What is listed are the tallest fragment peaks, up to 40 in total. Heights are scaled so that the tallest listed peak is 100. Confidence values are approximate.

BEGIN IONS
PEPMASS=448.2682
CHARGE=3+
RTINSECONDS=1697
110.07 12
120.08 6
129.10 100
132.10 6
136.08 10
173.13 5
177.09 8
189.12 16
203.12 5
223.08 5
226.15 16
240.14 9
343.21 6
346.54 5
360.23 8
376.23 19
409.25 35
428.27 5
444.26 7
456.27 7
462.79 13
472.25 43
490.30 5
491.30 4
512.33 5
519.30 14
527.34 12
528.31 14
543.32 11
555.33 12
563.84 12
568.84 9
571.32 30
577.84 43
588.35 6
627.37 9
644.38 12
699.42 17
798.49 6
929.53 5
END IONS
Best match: RVSEVKPKMVVA
How sure: 99%
Not ruled out: n/a
Molecular formula: C59H107N17O16S | Precursor mass error: +1.9 ppm | Explained intensity: 50% | Bond coverage: 8 of 11 | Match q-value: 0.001 | Species: Homo sapiens | Neutral mass: 1341.783 Da | Order not fixed by the main ion series: R1-S3, P7-K8
Fragment assignments: {"120.08": "b2-NH3^2", "189.12": "y2", "226.15": "internal KP", "343.21": "b3", "444.26": "a4", "456.27": "internal PKMV", "462.79": "b8^2", "472.25": "b4", "519.30": "b9-H2O^2", "528.31": "b9^2", "543.32": "a5", "555.33": "internal PKMVV", "568.84": "b10-H2O^2", "571.32": "b5", "577.84": "b10^2", "627.37": "b11^2", "644.38": "y6", "699.42": "b6"}

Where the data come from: Species in the dataset: Escherichia coli and Homo sapiens. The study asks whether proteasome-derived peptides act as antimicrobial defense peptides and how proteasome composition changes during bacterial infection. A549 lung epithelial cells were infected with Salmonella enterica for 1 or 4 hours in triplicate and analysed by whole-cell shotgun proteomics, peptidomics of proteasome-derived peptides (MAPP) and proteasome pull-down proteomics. Conditions of this sample: strain: A549; material: cells. No protease digestion was performed before the peptides were measured. Spectra from Orbitrap Exploris 480, fragmentation method HCD.